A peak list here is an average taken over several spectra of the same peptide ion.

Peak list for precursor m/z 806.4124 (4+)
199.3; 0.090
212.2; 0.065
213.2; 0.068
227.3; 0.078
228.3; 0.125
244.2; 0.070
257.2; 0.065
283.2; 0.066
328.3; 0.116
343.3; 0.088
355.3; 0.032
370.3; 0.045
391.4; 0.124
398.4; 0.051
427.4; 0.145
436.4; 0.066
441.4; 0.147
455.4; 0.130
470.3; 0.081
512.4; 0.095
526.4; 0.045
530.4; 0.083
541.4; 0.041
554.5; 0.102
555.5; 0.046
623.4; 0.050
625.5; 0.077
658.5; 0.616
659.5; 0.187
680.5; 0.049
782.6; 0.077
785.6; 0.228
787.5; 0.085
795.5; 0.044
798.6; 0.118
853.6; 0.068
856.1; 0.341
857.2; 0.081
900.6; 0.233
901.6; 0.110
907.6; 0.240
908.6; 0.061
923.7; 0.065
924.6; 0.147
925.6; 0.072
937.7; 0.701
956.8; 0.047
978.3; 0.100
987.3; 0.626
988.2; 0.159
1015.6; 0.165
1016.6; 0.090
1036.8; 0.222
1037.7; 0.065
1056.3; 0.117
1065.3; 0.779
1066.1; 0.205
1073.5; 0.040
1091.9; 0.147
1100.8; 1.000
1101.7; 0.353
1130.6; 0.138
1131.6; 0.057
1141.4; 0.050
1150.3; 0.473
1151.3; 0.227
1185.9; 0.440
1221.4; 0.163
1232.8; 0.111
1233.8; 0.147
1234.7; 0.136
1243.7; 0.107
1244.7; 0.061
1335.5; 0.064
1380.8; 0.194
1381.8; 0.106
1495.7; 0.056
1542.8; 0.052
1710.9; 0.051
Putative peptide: LDILVNNAAVAGVVYSQDHLDDLEPREEK
Estimated confidence: 0.99
Modifications: none
Cleavages seen: 19 of 28
Order taken from the database: L1-L4, S16-Q17, P25-K29
Labelled peaks: 658.5 y5 | 787.5 y6 | 900.6 y7 | 1015.6 y8 | 1130.6 y9 | 1243.7 y10 | 1380.8 y11 | 1495.7 y12 | 1710.9 y14 | 856.1 y14(2+) | 937.7 y15(2+) | 625.5 y15(3+) | 987.3 y16(2+) | 1036.8 y17(2+) | 1065.3 y18(2+) | 1100.8 y19(2+) | 1150.3 y20(2+) | 1185.9 y21(2+) | 1221.4 y22(2+) | 1335.5 y24(2+) | 923.7 y25(3+) | 455.4 b4 | 228.3 b4(2+) | 554.5 b5 | 782.6 b7 | 853.6 b8 | 924.6 b9 | 512.4 b10(2+) | 978.3 y16-18(2+) | 1056.3 y18-18(2+) | 1091.9 y19-18(2+) | 1141.4 y20-18(2+) | 212.2 b2-17 | 907.6 b9-17 | 1232.8 b13-18 | 1233.8 b13-17 | 526.4 a5 | 427.4 a4 or b8(2+) | 555.5 b5 M+1 | 659.5 y5 M+1 | 901.6 y7 M+1 | 908.6 b9-17 M+1 | 925.6 b9 M+1 | 1016.6 y8 M+1 | 1131.6 y9 M+1 | 1234.7 b13-17 M+1 | 1244.7 y10 M+1 | 1381.8 y11 M+1

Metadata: Sample species: Zea mays. Dissociation method: HCD. The fragment scans are low resolution (about ±0.5 m/z).